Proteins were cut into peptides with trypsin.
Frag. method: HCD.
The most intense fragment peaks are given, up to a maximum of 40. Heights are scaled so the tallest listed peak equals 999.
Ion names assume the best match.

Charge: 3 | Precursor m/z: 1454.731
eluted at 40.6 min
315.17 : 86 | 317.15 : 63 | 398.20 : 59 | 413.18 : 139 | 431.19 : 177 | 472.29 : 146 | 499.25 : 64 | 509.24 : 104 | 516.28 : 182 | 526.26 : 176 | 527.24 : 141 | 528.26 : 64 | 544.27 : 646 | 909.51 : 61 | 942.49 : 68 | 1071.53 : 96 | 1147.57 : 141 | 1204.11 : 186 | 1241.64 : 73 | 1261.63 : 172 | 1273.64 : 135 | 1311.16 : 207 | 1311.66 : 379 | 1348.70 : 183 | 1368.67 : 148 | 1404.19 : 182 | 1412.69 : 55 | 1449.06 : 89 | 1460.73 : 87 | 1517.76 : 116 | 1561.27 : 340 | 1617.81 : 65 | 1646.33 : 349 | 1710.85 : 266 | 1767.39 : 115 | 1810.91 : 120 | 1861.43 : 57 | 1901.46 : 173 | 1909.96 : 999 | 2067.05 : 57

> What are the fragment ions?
{"1909.96": "y34²⁺", "544.27": "b5", "1311.66": "y22²⁺ M+1", "1646.33": "y29²⁺", "1561.27": "y27²⁺", "1710.85": "y30²⁺", "1311.16": "y22²⁺", "1204.11": "y20²⁺", "1348.70": "y11", "516.28": "a5", "1404.19": "y24²⁺", "431.19": "b4", "526.26": "b5-H2O", "1901.46": "y34-NH3²⁺", "1261.63": "y21²⁺", "1368.67": "y23²⁺", "472.29": "y4", "1147.57": "y19²⁺", "527.24": "b5-NH3", "413.18": "b4-H2O", "1810.91": "y32²⁺", "1517.76": "y26²⁺", "1767.39": "y31²⁺", "1071.53": "b10", "1449.06": "parent-NH3³⁺", "1460.73": "y25²⁺", "315.17": "SNL internal", "1241.64": "b12", "942.49": "b9", "1617.81": "y28²⁺", "528.26": "PTSLE internal", "317.15": "b3", "909.51": "y15²⁺", "1861.43": "y33²⁺", "2067.05": "y37²⁺"}

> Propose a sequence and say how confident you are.
TQSNLPTSLEGLSNLADVDLSC(cam)NDLTRVPEC(cam)LYTLPSLR
Probability: 99%

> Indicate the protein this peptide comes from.
Protein flightless-1 homolog (FLII, Q13045), residues 211 to 249.

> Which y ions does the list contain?
y4, y11, y15, y19, y20, y21, y22, y23, y24, y25, y26, y27, y28, y29, y30, y31, y32, y33, y34 and y37.